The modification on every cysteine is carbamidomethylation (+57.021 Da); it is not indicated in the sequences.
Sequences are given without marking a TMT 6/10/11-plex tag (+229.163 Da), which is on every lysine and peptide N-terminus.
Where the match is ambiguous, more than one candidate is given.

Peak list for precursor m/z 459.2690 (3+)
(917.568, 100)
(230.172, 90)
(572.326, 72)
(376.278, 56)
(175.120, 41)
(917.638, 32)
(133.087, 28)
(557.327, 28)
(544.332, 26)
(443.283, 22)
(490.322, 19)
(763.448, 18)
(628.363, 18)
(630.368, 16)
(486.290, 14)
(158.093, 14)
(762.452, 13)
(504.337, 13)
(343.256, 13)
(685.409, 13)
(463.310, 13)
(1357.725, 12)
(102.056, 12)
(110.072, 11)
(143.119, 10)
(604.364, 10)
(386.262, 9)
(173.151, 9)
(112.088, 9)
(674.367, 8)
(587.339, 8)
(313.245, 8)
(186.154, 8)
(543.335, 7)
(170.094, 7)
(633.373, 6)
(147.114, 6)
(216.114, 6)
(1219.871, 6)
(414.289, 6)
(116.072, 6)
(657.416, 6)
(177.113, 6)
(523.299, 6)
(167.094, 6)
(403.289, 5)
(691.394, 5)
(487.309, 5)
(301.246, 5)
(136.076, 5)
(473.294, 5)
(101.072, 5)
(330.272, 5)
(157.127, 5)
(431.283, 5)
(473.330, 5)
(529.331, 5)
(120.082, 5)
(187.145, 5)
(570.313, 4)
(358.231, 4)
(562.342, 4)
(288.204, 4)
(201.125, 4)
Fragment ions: 376.28 y(1)+ +K, 490.32 y(2)+ +N, 604.36 y(3)+ +N, 691.39 y(4)+ +S, 386.26 b(2)+ +VG, 443.28 b(3)+ +G, 572.33 b(4)+ +E, 685.41 b(5)+ +L, 473.29 y(2)-NH3+, 587.34 y(3)-NH3+, 674.37 y(4)-NH3+, 301.25 a(1)+, 544.33 a(4)+, 657.42 a(5)+, 102.06 Imm-E, 230.17 whole tag
Peptide: VGGELSNNK (firm)
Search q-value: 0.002 | Residues whose order the peaks leave open: V1-G2

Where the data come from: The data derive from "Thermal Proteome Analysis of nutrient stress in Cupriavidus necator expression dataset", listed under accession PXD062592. The sample is from Cupriavidus necator H16. Sample conditions: strain: H16; material: cells. Cleavage enzyme: trypsin. Spectrometer: Q Exactive. Processing: isotope clusters collapsed and converted to charge 1; other peaks left as measured.